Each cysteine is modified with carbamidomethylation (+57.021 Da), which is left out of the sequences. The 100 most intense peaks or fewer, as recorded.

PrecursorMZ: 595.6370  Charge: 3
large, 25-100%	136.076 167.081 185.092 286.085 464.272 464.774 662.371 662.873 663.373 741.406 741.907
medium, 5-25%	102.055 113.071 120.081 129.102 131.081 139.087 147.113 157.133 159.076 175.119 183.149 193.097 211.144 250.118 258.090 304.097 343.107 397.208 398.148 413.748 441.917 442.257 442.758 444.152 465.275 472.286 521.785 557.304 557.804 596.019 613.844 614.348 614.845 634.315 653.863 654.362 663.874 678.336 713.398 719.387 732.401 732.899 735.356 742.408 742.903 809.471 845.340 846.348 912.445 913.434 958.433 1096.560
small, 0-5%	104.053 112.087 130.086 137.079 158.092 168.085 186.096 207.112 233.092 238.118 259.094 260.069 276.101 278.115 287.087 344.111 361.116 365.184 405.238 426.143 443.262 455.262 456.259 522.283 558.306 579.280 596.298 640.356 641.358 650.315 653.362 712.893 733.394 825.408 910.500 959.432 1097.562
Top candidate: (+43.01)-EMGTPLADTPTRPVTR
Estimated probability: 0.99
Alternative assignments: none
Mods: carbamylation on the N-terminus | Molecular formula: C74H125N23O26S | Intensity explained: 63% | Bond coverage: 10 of 15 | Source protein: Dihydropyrimidinase-related protein 5 (DPYSL5, Q9BPU6) | Organism: Homo sapiens | Order taken from the database: E1-M2, P10-R12, P13-T15
Assignments:
102.055	imm(E)
104.053	imm(M)
112.087	imm(R-NH3)
131.081	internal-GT-CO
158.092	y1-NH3
159.076	internal-GT
175.119	y1
183.149	internal-PL-CO
211.144	internal-PL
276.101	a2
286.085	b2-H2O
287.087	b2-H2O+i
304.097	b2
343.107	b3-H2O
344.111	b3-H2O+i
361.116	b3
397.208	internal-PLAD
405.238	y7-NH3(2+)
413.748	y7(2+)
444.152	b4-H2O
455.262	y4-NH3
456.259	internal-TPTR
464.272	y8(2+)
464.774	y8(2+)+i
465.275	y8(2+)+2i
472.286	y4
521.785	y9(2+)
522.283	y9(2+)+i
557.304	y10(2+)
557.804	y10(2+)+i
558.306	y10(2+)+2i
613.844	y11(2+)
614.348	y11(2+)+i
614.845	y11(2+)+2i
653.362	y12-H2O(2+)
653.863	y12-NH3(2+)
654.362	y12-NH3(2+)+i
662.371	y12(2+)
662.873	y12(2+)+i
663.373	y12(2+)+2i
663.874	y12(2+)+3i
712.893	y13(2+)
713.398	y13(2+)+i
732.401	y14-H2O(2+)
732.899	y14-NH3(2+)
733.394	y14-NH3(2+)+i
741.406	y14(2+)
741.907	y14(2+)+i
742.408	y14(2+)+2i
910.500	y8-NH3

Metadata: Species: Homo sapiens. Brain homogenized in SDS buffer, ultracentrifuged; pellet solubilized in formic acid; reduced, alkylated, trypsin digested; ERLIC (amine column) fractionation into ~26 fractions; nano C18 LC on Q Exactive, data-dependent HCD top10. Conditions of this sample: run type: fraction series; material: post-mortem brain tissue; clinical group: dementia; fraction: ERLIC fraction 06. For digestion, trypsin was used. Frag. method: HCD.